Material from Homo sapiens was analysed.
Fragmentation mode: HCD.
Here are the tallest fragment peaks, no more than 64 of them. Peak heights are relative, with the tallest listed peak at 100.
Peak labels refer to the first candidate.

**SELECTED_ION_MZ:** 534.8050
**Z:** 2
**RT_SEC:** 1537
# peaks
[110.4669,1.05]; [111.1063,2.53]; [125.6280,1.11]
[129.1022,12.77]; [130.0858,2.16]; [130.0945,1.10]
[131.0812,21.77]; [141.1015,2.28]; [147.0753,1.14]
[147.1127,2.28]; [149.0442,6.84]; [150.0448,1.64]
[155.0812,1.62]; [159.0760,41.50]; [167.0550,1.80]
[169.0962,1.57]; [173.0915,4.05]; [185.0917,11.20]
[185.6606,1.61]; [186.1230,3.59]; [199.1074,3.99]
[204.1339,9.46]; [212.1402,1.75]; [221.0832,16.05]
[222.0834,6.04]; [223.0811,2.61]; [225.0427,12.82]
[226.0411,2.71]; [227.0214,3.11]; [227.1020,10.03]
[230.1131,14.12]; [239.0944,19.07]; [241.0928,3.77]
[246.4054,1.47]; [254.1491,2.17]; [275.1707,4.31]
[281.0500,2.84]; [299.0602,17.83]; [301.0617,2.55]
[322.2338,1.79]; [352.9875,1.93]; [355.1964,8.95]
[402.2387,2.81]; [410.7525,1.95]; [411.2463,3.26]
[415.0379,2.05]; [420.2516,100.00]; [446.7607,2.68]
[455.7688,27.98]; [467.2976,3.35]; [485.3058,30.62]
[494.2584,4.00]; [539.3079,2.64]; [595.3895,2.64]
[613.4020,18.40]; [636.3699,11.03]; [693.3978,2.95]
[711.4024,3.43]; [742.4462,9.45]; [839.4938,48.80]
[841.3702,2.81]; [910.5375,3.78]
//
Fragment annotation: 129.1022 is y1-H2O; 130.0858 is y1-NH3; 131.0812 is a2; 141.1015 is internal AP-CO; 147.1127 is y1; 159.0760 is b2; 169.0962 is internal AP; 186.1230 is y2-H2O; 199.1074 is internal PE-CO; 204.1339 is y2; 227.1020 is internal PE; 230.1131 is b3; 275.1707 is y3; 355.1964 is internal PEK; 411.2463 is y8-H2O++; 420.2516 is y8++; 446.7607 is y9-H2O++; 455.7688 is y9++; 485.3058 is y5; 613.4020 is y6; 636.3699 is internal PEKPLA; 742.4462 is y7; 839.4938 is y8; 910.5375 is y9
Candidates, best first:
1) SAAPEKPLAGK, firm, 99%
Elemental formula: C47H81N13O15
Calculated mass: 1067.5975 Da
Share of listed intensity explained: 71%
Organism: Homo sapiens
Measured neutral mass: 1067.595 Da
Order taken from the database: S1-A2, P7-L8